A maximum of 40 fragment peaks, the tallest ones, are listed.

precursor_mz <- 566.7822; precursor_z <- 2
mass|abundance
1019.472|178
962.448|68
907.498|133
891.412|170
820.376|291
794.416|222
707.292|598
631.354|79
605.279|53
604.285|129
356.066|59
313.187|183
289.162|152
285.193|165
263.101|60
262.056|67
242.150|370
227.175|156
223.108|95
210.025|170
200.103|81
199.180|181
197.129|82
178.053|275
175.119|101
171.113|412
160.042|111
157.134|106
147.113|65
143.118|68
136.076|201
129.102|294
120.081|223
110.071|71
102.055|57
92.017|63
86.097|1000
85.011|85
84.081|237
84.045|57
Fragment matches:
175.119,y1
289.162,y2
604.285,y4
707.292,y5
820.376,y6
891.412,y7
962.448,y8
1019.472,y9
171.113,b2
242.150,b3
313.187,b4
143.118,a2
285.193,a4
200.103,GAA internal
84.045,E-18 immonium
86.097,L/I immonium
102.055,E immonium
Assignment: LGAAICWENR
Chance of being right: 50%
Competing matches: IGAAICWENR 50%
I/L variants: identical fragment masses.
Observed mass: 1131.550 Da

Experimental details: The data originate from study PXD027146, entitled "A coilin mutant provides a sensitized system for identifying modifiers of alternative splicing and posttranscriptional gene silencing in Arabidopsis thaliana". Source organism: Arabidopsis thaliana. Recorded for this sample: strain: Col-0; material: seedlings; time: 2 weeks old. Proteins were subjected to digestion with trypsin. Precursors were fragmented using HCD; instrument: Q Exactive.